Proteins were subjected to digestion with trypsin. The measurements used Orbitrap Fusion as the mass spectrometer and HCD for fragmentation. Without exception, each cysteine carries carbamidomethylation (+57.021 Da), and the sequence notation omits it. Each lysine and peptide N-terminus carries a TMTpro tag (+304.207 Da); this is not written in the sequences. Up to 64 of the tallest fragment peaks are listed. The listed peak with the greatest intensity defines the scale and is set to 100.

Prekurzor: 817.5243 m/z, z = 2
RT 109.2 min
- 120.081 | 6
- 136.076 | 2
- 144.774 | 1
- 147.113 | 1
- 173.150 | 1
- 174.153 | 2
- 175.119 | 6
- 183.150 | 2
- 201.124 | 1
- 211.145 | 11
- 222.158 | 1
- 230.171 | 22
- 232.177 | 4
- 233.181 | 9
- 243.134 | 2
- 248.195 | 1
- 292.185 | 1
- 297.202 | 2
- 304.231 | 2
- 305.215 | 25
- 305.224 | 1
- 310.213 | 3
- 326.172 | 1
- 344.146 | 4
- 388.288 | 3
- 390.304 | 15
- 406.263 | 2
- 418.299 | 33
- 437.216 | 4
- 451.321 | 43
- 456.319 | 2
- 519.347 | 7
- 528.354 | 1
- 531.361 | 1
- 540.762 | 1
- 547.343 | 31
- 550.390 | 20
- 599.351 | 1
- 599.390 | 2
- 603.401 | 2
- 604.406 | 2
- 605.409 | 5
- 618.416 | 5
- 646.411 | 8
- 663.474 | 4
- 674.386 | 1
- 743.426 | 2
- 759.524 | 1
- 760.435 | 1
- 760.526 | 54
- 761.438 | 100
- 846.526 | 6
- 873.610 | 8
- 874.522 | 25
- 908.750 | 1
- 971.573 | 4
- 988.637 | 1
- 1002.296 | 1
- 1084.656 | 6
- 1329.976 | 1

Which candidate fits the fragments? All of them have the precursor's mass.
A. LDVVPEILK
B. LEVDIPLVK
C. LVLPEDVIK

Best fit: B
Matched b and y ions per candidate: 2 for A, 13 for B and 4 for C.

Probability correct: 99%
Assignments: 451.321 y1+ | 550.390 y2+ | 663.474 y3+ | 760.526 y4+ | 873.610 y5+ | 988.637 y6+ | 418.299 b1+ | 547.343 b2+ | 646.411 b3+ | 761.438 b4+ | 874.522 b5+ | 971.573 b6+ | 1084.656 b7+ | 743.426 b4-H2O+ | 390.304 a1+ | 519.347 a2+ | 618.416 a3+ | 846.526 a5+ | 183.150 int. IP-CO | 211.145 int. IP | 310.213 int. PLV | 326.172 int. DIP | 344.146 int. EVD | 305.215 whole tag